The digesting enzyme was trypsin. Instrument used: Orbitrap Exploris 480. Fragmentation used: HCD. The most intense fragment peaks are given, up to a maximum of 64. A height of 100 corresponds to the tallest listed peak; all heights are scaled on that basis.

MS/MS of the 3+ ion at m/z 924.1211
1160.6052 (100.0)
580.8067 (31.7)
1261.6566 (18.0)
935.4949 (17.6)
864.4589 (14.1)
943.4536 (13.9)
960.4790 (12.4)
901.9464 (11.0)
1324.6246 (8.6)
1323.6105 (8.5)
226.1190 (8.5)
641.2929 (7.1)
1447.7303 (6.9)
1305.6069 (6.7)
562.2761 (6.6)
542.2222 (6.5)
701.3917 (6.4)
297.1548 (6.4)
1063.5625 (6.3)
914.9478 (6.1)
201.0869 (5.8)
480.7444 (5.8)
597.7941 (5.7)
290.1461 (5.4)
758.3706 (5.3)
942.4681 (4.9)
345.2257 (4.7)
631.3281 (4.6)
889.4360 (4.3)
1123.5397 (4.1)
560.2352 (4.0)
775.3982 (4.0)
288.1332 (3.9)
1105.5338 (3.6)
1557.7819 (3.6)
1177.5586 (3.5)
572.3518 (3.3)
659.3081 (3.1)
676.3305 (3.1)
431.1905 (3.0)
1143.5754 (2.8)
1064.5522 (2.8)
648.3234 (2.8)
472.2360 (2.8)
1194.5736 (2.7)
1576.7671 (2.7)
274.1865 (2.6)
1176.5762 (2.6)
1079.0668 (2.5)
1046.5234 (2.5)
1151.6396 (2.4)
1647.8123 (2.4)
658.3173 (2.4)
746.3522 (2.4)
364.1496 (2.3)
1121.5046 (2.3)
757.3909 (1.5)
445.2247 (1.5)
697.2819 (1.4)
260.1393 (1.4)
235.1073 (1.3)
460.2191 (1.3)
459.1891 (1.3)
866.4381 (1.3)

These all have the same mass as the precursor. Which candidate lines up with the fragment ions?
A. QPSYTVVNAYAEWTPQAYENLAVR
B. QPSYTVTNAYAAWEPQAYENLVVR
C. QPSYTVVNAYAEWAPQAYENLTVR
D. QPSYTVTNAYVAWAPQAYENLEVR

A
Matching b and y ions: 22 for A, 3 for B, 14 for C and 3 for D.

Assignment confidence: near certain, 99%
Fragment annotation:
  1160.61 y10
  580.81 y10++
  1261.66 y11
  935.49 y8
  864.46 y7
  943.45 b9-NH3
  960.48 b9
  1324.62 b12 iso1
  1323.61 b12
  226.12 b2
  1447.73 y12
  1305.61 b12-H2O
  701.39 y6
  297.15 int(PQA)
  1063.56 y9
  201.09 int(AE)
  758.37 b7-NH3
  942.47 b9-H2O
  345.23 y3
  631.33 y11++
  889.44 b8
  1123.54 b10
  560.24 b5-NH3
  775.40 b7
  288.13 int(WT)
  1105.53 b10-H2O
  1177.56 b11-NH3
  572.35 y5
  659.31 b6-NH3
  676.33 b6
  1143.58 y10-NH3
  1194.57 b11
  1576.77 y13
  274.19 y2
  1176.58 b11-H2O
  1046.52 y9-NH3
  1647.81 y14
  658.32 b6-H2O
  364.15 int(YAE)
  757.39 b7-H2O
  260.14 int(WT-CO)
  235.11 int(AY)
  460.22 int(PQAY)
  459.19 b4-NH3